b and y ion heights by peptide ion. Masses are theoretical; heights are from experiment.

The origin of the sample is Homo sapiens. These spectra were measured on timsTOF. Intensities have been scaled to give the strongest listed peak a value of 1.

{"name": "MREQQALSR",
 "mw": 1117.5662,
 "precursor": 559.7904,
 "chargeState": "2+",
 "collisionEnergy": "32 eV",
 "peaks": [[262.151,0.62,"y2+"],[288.149,0.40,"b2+"],[375.235,0.32,"y3+"],[417.191,0.44,"b3+"],[446.272,0.50,"y4+"],[545.250,0.43,"b4+"],[574.331,0.64,"y5+"],[673.309,0.76,"b5+"],[702.389,0.33,"y6+"],[744.346,1.00,"b6+"],[831.432,0.34,"y7+"],[857.430,0.55,"b7+"],[944.462,0.58,"b8+"]]}

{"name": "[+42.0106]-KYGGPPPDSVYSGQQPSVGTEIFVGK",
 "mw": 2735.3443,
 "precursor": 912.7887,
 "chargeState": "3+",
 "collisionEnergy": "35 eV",
 "peaks": [[448.219,0.66,"b4+"],[450.271,1.00,"y4+"],[567.314,0.95,"y11++"],[631.343,0.81,"y12++"],[645.804,0.50,"b12++"],[674.314,0.65,"b13++"],[695.372,0.79,"y13++"],[723.883,0.17,"y14++"],[738.344,0.57,"b14++"],[793.445,0.29,"y7+"],[802.373,0.92,"b15++"],[850.467,0.55,"y8+"],[894.415,0.37,"b17++"],[898.465,0.36,"y17++"],[941.436,0.29,"b9+"],[943.950,0.61,"b18++"],[1040.505,0.35,"b10+"],[1096.547,0.51,"y21++"],[1133.620,0.60,"y11+"],[1145.073,0.45,"y22++"],[1203.568,0.22,"b11+"],[1217.582,0.58,"b23++"],[1261.679,0.25,"y12+"],[1267.116,0.41,"b24++"],[1290.600,0.37,"b12+"],[1347.622,0.39,"b13+"],[1446.759,0.24,"y14+"],[1475.680,0.29,"b14+"],[1603.739,0.18,"b15+"]]}

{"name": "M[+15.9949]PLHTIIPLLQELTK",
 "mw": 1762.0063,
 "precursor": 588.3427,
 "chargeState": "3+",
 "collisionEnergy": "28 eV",
 "peaks": [[358.180,0.17,"b3+"],[411.731,0.36,"b7++"],[460.257,0.25,"b8++"],[471.287,0.22,"y8++"],[490.287,0.17,"y4+"],[527.829,0.22,"y9++"],[596.286,0.22,"b5+"],[618.346,0.17,"y5+"],[709.370,0.47,"b6+"],[731.430,1.00,"y6+"],[808.493,0.11,"y14++"],[822.454,0.13,"b7+"],[844.514,0.09,"y7+"],[941.567,0.19,"y8+"],[1054.651,0.10,"y9+"]]}

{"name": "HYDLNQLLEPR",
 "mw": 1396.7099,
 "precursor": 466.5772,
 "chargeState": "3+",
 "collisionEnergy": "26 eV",
 "peaks": [[272.172,0.66,"y2+"],[301.130,0.46,"b2+"],[322.145,0.73,"b5++"],[401.214,0.50,"y3+"],[416.156,0.47,"b3+"],[514.298,0.56,"y4+"],[529.241,0.38,"b4+"],[627.382,0.81,"y5+"],[643.283,0.43,"b5+"],[755.441,0.53,"y6+"],[771.342,1.00,"b6+"],[884.426,0.53,"b7+"]]}

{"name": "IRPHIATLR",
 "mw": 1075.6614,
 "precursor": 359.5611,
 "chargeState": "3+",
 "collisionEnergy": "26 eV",
 "peaks": [[252.656,0.68,"b4++"],[270.192,0.23,"b2+"],[288.203,0.23,"y2+"],[355.719,0.83,"y6++"],[367.245,0.31,"b3+"],[389.251,0.63,"y3+"],[395.240,0.43,"b7++"],[460.288,0.39,"y4+"],[482.296,0.76,"y8++"],[504.304,1.00,"b4+"],[573.372,0.63,"y5+"],[617.388,0.27,"b5+"],[710.431,0.26,"y6+"],[807.484,0.27,"y7+"]]}

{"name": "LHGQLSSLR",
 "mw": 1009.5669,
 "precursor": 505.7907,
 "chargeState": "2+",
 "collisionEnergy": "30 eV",
 "peaks": [[251.150,0.14,"b2+"],[288.203,0.12,"y2+"],[308.172,0.13,"b3+"],[375.235,0.15,"y3+"],[436.230,0.12,"b4+"],[462.267,0.19,"y4+"],[549.314,0.10,"b5+"],[575.351,0.07,"y5+"],[636.346,0.10,"b6+"],[703.410,0.36,"y6+"],[723.378,0.17,"b7+"],[760.431,1.00,"y7+"],[897.490,0.07,"y8+"]]}

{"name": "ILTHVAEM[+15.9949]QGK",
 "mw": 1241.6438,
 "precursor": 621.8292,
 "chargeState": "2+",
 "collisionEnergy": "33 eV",
 "peaks": [[227.175,0.38,"b2+"],[328.223,1.00,"b3+"],[332.193,0.32,"y3+"],[465.282,0.60,"b4+"],[479.228,0.37,"y4+"],[564.350,0.26,"b5+"],[608.271,0.42,"y5+"],[635.388,0.39,"b6+"],[679.308,0.66,"y6+"],[764.430,0.23,"b7+"],[778.376,0.61,"y7+"],[911.466,0.43,"b8+"],[915.435,0.16,"y8+"],[1016.483,0.57,"y9+"]]}

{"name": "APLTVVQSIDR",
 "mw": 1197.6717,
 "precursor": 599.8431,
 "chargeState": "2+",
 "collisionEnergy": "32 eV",
 "peaks": [[282.181,0.12,"b3+"],[290.146,0.16,"y2+"],[383.229,0.41,"b4+"],[403.230,0.26,"y3+"],[482.297,0.40,"b5+"],[490.262,0.28,"y4+"],[581.366,0.30,"b6+"],[618.321,0.74,"y5+"],[709.424,0.14,"b7+"],[717.389,1.00,"y6+"],[816.457,0.53,"y7+"],[917.505,0.50,"y8+"],[1030.589,0.48,"y9+"],[1127.642,0.14,"y10+"]]}